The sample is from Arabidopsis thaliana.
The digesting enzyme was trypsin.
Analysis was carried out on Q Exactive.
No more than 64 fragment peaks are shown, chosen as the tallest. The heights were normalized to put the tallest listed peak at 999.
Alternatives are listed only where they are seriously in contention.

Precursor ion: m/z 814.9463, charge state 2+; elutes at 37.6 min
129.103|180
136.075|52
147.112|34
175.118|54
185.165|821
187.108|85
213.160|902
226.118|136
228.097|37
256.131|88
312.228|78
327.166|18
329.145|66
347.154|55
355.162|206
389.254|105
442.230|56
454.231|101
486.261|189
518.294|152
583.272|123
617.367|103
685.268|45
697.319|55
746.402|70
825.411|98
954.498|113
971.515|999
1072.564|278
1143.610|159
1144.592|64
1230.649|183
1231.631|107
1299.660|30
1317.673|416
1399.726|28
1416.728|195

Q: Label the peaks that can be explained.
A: 147.112 y1, 389.254 y3, 518.294 y4, 617.367 y5, 746.402 y6, 971.515 y8, 486.261 y8 2+, 1072.564 y9, 1143.610 y10, 1230.649 y11, 1317.673 y12, 1416.728 y13, 213.160 b2, 312.228 b3, 129.103 y1-H2O, 954.498 y8-NH3, 1299.660 y12-H2O, 1399.726 y13-NH3, 185.165 a2, 187.108 int VS, 226.118 int PQ, 327.166 int TPQ, 347.154 int SSAT, 355.162 int PQE, 454.231 int PQEV, 583.272 int PQEVE, 697.319 int PQEVEN

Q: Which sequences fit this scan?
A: LVVSSATPQEVENKK
How sure: 99%

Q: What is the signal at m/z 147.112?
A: m/z 147.112 = y1; the last residue (K), charge 1+.

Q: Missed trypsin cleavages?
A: Yes, 1; the enzyme did not cut after K14.

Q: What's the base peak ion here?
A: You are looking at y8 at m/z 971.515, which corresponds to the last 8 residues (PQEVENKK), charge 1+.

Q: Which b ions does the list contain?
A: b2 and b3.